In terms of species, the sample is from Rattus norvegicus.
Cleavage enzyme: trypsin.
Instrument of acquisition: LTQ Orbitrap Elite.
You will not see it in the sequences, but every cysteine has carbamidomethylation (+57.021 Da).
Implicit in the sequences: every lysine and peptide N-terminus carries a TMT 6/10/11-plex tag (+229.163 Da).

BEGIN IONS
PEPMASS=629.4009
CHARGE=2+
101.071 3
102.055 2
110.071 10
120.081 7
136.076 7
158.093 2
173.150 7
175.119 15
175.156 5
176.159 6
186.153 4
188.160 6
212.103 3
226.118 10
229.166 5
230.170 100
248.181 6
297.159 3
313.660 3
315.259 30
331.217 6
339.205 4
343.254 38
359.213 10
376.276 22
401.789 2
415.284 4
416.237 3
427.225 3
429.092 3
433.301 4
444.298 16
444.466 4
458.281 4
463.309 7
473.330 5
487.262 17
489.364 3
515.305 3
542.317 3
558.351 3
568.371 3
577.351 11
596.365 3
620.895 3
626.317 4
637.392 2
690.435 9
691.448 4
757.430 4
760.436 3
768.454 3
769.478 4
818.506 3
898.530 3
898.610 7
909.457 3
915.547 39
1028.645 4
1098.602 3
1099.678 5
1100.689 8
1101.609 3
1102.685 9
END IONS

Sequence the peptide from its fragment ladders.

Precursor (2+) at m/z 629.4009: neutral mass 1256.787 Da.

y ladder, read from the C-terminal end, beginning with water plus a proton (19.018):
y1 376.276: +357.258 = K(+229.16)
y2 463.309: +87.033 = S
y3 577.351: +114.042 = N
y4 690.435: +113.084 = L/I
y6 915.547: +225.112 = a gap, perhaps P + Q
Spacing between the final y ion and MH+: 342.25 = L/I with the terminal +229.16

The b series goes from the N-terminus, and its starting value is a proton (1.007):
b1 343.254: +342.247 = L/I with the terminal +229.16
b3 568.371: +225.117 = a gap, perhaps P + Q

These steps get as far as L[225.117]LNSK, leaving the gaps open. Mass does not tell L from I, so L stands for either.

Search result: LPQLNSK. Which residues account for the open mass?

PQ accounts for the 225.117 gap (calc. 225.111).
Peptide mass: 1256.786 Da (calculated).

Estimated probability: 98%
Peak identities:
101.071	Imm-Q
230.170	whole tag
315.259	a1
339.205	int. PQL
343.254	b1
376.276	y1
458.281	y6^2
463.309	y2
568.371	b3
577.351	y3
690.435	y4
915.547	y6